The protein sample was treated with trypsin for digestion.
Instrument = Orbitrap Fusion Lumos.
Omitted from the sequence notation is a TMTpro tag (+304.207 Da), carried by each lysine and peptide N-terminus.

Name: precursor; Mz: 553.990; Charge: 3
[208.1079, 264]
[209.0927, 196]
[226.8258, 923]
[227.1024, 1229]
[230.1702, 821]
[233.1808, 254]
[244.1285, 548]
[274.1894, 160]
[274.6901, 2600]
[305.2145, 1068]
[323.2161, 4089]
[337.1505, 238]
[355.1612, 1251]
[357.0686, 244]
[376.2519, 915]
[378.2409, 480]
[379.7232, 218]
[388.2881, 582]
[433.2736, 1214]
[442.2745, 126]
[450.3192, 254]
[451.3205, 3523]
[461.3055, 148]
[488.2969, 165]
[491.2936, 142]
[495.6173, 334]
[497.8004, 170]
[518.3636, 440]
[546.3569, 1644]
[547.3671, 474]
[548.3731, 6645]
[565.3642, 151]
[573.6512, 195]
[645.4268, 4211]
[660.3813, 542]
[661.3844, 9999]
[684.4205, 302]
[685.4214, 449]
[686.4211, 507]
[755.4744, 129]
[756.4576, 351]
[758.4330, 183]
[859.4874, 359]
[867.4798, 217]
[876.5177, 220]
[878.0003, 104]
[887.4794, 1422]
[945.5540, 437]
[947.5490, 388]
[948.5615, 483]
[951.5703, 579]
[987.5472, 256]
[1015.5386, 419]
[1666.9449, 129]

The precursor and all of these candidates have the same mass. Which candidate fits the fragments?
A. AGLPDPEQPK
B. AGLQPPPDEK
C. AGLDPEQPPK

Answer: C

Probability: 0.99
Identified fragments:
209.0927  int PE-H2O
227.1024  int PE
274.6901  y2++
305.2145  cleaved tag
323.2161  y3++
337.1505  int PEQ-H2O
355.1612  int PEQ
376.2519  b1+
433.2736  b2+
451.3205  y1+
491.2936  y6-H2O++
518.3636  a3+
546.3569  b3+
548.3731  y2+
645.4268  y3+
661.3844  b4+
755.4744  y4-H2O+
756.4576  y4-NH3+
758.4330  b5+
859.4874  a6+
887.4794  b6+
987.5472  a7+
1015.5386  b7+